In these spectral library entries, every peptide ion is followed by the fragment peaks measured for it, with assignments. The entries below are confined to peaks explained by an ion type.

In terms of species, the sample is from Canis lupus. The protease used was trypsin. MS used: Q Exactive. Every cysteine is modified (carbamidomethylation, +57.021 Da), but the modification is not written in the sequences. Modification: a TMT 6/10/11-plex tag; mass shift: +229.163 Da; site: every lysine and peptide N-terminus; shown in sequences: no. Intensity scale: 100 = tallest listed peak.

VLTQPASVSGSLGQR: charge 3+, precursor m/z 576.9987
101.0708[30] <imm. Q>
112.0868[9] <imm. R-NH3>
141.1021[28] <int(PA-CO)>
158.0924[16] <y1-NH3>
159.1126[14] <int(SV-CO)>
169.0970[18] <int(PA)>
175.1189[64] <y1>
186.0871[7] <int(GQ)>
187.1075[9] <int(SV)>
230.1703[81] <whole tag>
238.1185[35] <int(PAS-H2O)>
256.1290[19] <int(PAS)>
301.2434[10] <a1>
329.2385[31] <b1>
360.1986[11] <y3>
442.3241[30] <b2>
525.3589[29] <b3-H2O>
543.3702[33] <b3>
617.3355[32] <y6>
643.4346[14] <a4>
653.4192[14] <b4-H2O>
671.4290[100] <b4>
704.3665[67] <y7>
785.4230[7] <y8-H2O>
803.4372[18] <y8>
890.4693[48] <y9>
908.5411[13] <b7-H2O>
961.5036[9] <y10>
1058.5612[13] <y11>
Confidence: 99%

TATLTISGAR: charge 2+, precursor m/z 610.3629
112.0869[7] <imm. R-NH3>
158.0924[22] <y1-NH3>
175.1188[44] <y1>
230.1702[100] <whole tag>
286.1509[4] <y3-NH3>
331.2187[6] <b1>
503.2990[6] <b3>
601.3635[6] <p-H2O++>
616.3868[5] <b4>
699.4246[4] <b5-H2O>
717.4318[11] <b5>
889.5118[6] <y9>
Confidence: 99%